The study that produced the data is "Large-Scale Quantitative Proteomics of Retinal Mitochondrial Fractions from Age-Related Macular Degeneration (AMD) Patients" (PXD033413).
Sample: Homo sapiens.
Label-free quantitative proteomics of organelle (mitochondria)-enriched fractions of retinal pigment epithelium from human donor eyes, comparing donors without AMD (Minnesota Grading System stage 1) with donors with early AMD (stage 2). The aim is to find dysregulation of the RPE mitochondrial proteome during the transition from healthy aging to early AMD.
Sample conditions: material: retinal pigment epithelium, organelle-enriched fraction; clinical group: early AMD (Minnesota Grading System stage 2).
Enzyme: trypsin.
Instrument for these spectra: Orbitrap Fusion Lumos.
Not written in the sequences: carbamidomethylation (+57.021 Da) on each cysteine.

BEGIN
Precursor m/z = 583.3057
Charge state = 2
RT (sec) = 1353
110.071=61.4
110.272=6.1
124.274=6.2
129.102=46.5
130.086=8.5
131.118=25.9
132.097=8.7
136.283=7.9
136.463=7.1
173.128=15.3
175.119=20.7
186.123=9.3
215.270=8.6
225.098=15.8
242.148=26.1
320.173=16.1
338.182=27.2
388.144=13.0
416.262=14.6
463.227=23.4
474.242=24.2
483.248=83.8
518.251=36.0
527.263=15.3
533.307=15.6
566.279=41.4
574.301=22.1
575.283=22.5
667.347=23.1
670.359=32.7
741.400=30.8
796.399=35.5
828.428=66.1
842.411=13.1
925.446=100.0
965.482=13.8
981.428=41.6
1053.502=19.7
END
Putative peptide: SLHSAHSLASR (prob. 0.99)
PTMs: none; Molecular formula: C48H80N18O16; Monoisotopic mass: 1164.6000 Da; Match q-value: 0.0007; From protein: Protein transport protein Sec16A (SEC16A, O15027); Taxon: Homo sapiens; Order not shown by the fragments: S1-L2, S7-S10
Fragment annotation:
mz,ion
483.248,y9^2
828.428,y8
110.071,imm(H)
670.359,y6
741.400,y7
338.182,b3
474.242,y9-H2O^2
574.301,prec-H2O^2
175.119,y1
320.173,b3-H2O
225.098,int. HS
533.307,y5
173.128,a2
965.482,y9